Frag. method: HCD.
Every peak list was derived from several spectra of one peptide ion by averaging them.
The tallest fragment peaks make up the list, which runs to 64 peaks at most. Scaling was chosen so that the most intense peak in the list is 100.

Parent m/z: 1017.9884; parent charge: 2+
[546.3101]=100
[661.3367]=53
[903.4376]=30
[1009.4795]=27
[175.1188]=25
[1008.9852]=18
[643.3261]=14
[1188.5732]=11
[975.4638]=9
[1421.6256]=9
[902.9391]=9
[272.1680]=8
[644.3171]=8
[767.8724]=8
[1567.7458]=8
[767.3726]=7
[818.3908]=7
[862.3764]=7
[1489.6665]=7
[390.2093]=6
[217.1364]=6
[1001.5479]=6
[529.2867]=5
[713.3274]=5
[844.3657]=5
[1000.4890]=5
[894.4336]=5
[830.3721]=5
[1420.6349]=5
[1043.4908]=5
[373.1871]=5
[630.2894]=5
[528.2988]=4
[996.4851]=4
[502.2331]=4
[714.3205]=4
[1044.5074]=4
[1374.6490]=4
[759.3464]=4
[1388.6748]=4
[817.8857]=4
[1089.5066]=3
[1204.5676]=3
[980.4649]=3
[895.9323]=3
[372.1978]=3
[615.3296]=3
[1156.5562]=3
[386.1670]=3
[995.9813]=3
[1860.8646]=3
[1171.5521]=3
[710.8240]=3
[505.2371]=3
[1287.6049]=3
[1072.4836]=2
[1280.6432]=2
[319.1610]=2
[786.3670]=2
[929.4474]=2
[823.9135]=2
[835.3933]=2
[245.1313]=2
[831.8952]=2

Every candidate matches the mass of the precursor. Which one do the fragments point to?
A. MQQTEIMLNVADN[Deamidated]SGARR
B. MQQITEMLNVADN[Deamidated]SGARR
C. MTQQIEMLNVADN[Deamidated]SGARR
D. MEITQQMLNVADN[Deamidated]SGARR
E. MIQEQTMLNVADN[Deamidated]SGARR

Candidate E. Matches among the b and y ions: 10 for A, 11 for B, 10 for C, 10 for D and 17 for E.

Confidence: 0.99
Peak identities:
546.3101 → y5
661.3367 → y6
1009.4795 → parent-NH3 2+
175.1188 → y1
1008.9852 → parent-H2O 2+
643.3261 → y6-H2O
1188.5732 → b10
975.4638 → b8
767.8724 → y14 2+ 13C
767.3726 → y14 2+
862.3764 → b7
1489.6665 → b13
217.1364 → a2
529.2867 → y5-NH3
713.3274 → b6-H2O
844.3657 → b7-H2O
830.3721 → y8-NH3
1043.4908 → y10-NH3
373.1871 → b3
630.2894 → b5
528.2988 → y5-H2O
502.2331 → b4
714.3205 → b6-H2O 13C
1044.5074 → y10-NH3 13C
1374.6490 → b12
1089.5066 → b9
895.9323 → y16 2+
372.1978 → int(SGAR)
386.1670 → int(QEQ)
1860.8646 → b17
1171.5521 → b10-NH3
1287.6049 → y12-NH3
1072.4836 → b9-NH3
929.4474 → y9-NH3
245.1313 → b2
831.8952 → y15 2+